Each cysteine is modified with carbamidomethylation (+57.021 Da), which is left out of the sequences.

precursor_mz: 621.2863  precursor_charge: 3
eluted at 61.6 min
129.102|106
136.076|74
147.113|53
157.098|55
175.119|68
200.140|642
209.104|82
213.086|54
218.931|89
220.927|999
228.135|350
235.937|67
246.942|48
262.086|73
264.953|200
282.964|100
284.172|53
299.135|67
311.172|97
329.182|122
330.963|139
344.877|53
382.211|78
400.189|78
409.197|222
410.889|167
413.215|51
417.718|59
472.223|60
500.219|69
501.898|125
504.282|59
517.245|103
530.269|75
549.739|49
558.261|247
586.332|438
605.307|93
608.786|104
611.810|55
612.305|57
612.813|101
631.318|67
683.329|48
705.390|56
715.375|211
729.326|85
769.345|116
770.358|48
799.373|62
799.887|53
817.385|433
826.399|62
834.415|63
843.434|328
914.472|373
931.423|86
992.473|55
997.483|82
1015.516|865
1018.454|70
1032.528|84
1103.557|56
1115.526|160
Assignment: AAM[+15.9949]NLETPSNPDSAYHK, very high, 99%
Elemental formula: C78H120N22O29S | Calculated mass: 1860.8312 Da | Precursor mass error: +3.1 ppm | Share of listed intensity explained: 23% | Bonds covered: 9 of 16 | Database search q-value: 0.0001 | Organism: Saccharomyces cerevisiae | Neutral mass: 1860.837 Da
Peak assignments: 147.11 [y1 +K], 284.17 [y2 +H], 605.31 [y5 +SAY], 817.39 [y7 +PD], 409.20 [y7++], 1018.45 [y9 +SN], 1115.53 [y10 +P], 558.26 [y10++], 608.79 [y11++ +T], 517.25 [b5], 931.42 [b9], 129.10 [y1-H2O], 799.37 [y7-H2O], 400.19 [y7-H2O++], 500.22 [b5-NH3], 729.33 [b7-H2O], 299.14 [internal-PSN], 136.08 [imm(Y)]

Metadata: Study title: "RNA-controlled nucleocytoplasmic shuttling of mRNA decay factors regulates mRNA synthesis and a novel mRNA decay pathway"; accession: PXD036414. The sample under study is from Saccharomyces cerevisiae. The digest was prepared with trypsin. Note that the data were acquired on Q Exactive with HCD fragmentation.